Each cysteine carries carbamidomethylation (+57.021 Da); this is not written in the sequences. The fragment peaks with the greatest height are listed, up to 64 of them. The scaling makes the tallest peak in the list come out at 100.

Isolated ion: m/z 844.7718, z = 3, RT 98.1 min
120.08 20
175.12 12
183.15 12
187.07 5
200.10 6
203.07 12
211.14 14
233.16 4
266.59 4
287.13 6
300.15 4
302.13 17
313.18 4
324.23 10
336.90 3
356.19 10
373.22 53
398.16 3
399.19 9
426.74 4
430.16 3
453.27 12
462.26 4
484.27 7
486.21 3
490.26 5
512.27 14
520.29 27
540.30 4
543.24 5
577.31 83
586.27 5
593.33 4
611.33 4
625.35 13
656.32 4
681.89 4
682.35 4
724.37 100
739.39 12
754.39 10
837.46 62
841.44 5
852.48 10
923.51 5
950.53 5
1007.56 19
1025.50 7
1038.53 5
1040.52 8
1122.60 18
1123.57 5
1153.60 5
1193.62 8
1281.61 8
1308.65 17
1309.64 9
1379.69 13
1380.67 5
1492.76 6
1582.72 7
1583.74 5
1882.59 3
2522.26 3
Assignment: SDVPIIESAQLADADGLIFGFPTR
Reliability: 0.99
PTMs: none
Formula: C114H178N28O37
Calculated mass: 2531.2908 Da
Precursor error: +1.1 ppm
Explained intensity: 80%
Bond coverage: 19 of 23
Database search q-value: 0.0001
Protein match: NAD(P)H dehydrogenase (quinone) (AXG93_4085s1300, A0A176WHV2)
Position in protein: 58-81
Taxon: Marchantia polymorpha
Ions assigned: 120.08 imm F, 175.12 y1, 183.15 internal PI-CO, 187.07 internal AD, 200.10 internal AQ, 203.07 b2, 211.14 internal PI, 287.13 internal SAQ, 300.15 internal LAD, 302.13 b3, 313.18 internal AQL, 324.23 internal PII, 356.19 y3-NH3, 373.22 y3, 399.19 b4, 453.27 internal PIIE, 484.27 a5, 512.27 b5, 520.29 y4, 540.30 internal PIIES, 577.31 y5, 625.35 b6, 724.37 y6, 754.39 b7, 837.46 y7, 950.53 y8, 1007.56 y9, 1040.52 b10, 1122.60 y10, 1153.60 b11, 1193.62 y11, 1308.65 y12, 1379.69 y13, 1492.76 y14

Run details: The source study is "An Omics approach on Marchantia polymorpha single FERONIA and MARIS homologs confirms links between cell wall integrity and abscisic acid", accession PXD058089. The sample was taken from Marchantia polymorpha. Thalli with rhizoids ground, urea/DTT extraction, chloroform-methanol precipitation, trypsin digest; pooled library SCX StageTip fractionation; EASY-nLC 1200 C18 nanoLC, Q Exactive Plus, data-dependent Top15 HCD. The sample: run type: fraction series; material: thallus with rhizoids; pooled conditions: Tak-1, Tak-2, Mpfer-1, Mpmri-1; extract: strong cation exchange fractionation; fraction: SCX fraction 6. The digesting enzyme was trypsin. For these measurements the instrument was Q Exactive Plus and fragmentation was done by HCD.